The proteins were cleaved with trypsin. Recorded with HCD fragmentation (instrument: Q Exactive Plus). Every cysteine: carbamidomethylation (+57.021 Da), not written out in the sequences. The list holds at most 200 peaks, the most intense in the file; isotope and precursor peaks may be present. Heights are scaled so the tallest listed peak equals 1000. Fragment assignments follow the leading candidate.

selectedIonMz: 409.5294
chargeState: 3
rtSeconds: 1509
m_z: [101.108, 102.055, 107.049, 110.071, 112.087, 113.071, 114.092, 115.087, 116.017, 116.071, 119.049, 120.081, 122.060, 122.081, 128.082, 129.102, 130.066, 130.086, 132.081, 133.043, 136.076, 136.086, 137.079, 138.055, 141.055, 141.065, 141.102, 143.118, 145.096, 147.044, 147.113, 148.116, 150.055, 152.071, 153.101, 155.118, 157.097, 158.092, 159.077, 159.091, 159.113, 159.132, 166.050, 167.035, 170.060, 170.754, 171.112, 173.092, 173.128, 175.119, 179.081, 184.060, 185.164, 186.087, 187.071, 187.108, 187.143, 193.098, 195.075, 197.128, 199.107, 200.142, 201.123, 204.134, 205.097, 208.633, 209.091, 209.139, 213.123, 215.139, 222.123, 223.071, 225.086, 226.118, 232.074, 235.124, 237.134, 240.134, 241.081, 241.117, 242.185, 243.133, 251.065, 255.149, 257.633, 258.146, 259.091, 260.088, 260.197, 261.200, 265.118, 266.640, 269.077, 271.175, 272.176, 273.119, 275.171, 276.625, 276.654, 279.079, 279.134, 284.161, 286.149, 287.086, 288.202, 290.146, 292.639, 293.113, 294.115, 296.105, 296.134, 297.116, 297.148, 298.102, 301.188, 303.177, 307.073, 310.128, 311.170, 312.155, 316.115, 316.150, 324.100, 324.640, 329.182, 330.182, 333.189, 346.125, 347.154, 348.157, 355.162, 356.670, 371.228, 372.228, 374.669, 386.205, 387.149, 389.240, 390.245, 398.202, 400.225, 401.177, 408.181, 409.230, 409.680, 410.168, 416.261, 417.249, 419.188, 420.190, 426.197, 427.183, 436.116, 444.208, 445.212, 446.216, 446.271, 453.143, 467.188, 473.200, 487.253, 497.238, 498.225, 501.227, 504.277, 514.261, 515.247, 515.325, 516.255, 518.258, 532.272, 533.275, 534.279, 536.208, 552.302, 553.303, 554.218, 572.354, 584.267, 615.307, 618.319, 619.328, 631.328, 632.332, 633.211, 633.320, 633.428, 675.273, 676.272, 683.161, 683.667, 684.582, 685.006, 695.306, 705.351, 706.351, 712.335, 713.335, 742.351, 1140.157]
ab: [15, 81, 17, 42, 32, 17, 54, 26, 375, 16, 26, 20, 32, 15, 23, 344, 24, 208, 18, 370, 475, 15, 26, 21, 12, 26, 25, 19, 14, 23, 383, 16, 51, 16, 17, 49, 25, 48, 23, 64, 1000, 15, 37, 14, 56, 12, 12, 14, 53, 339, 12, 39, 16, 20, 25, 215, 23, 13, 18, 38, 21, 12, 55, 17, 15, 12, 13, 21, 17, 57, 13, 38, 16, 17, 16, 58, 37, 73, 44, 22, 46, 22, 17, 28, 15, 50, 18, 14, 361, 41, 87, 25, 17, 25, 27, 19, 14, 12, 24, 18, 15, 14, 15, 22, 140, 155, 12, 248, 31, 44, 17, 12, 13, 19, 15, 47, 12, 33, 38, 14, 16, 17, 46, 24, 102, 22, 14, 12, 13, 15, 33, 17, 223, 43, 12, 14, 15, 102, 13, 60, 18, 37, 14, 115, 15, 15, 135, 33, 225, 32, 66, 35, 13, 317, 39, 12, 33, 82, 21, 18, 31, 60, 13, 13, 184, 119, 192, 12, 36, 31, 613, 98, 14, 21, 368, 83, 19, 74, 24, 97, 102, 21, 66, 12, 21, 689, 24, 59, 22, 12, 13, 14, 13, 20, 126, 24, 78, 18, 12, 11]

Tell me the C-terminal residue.
K, that is, lysine.

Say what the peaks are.
147.11 = y1 | 260.20 = y2 | 389.24 = y3 | 552.30 = y4 | 276.65 = y4++ | 712.34 = y5 | 356.67 = y5++ | 258.15 = b2 | 329.18 = b3 | 444.21 = b4 | 515.25 = b5 | 675.27 = b6 | 129.10 = y1-H2O | 130.09 = y1-NH3 | 242.19 = y2-H2O | 371.23 = y3-H2O | 695.31 = y5-NH3 | 348.16 = y5-NH3++ | 240.13 = b2-H2O | 241.12 = b2-NH3 | 311.17 = b3-H2O | 312.16 = b3-NH3 | 426.20 = b4-H2O | 427.18 = b4-NH3 | 497.24 = b5-H2O | 498.23 = b5-NH3 | 101.11 = a1 | 301.19 = a3 | 487.25 = a5 | 298.10 = internal-EAD-H2O | 316.12 = internal-EAD | 387.15 = internal-EADA | 453.14 = internal-CYE | 102.06 = imm(E) | 133.04 = imm(C(cam)) | 136.08 = imm(Y) | 137.08 = imm(Y) iso1 | 148.12 = y1 iso1 | 261.20 = y2 iso1 | 330.18 = b3 iso1 | 372.23 = y3-H2O iso1 | 390.25 = y3 iso1 | 445.21 = b4 iso1 | 446.22 = b4 iso2 | 516.26 = b5 iso1 | 553.30 = y4 iso1 | 676.27 = b6 iso1 | 713.34 = y5 iso1

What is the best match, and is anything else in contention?
KEADACYEIK
ID confidence: near certain, 99%
Other contenders: n/a

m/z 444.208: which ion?
mz=444.208; ion=b4; description=the first 4 residues (KEAD), charge 1+

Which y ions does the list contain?
y1, y2, y3, y4 and y5.

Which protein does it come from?
4-hydroxy-3-methylbut-2-en-1-yl diphosphate synthase (ferredoxin), chloroplastic (AXG93_4874s1380, A0A176WGN2), residues 152 to 161.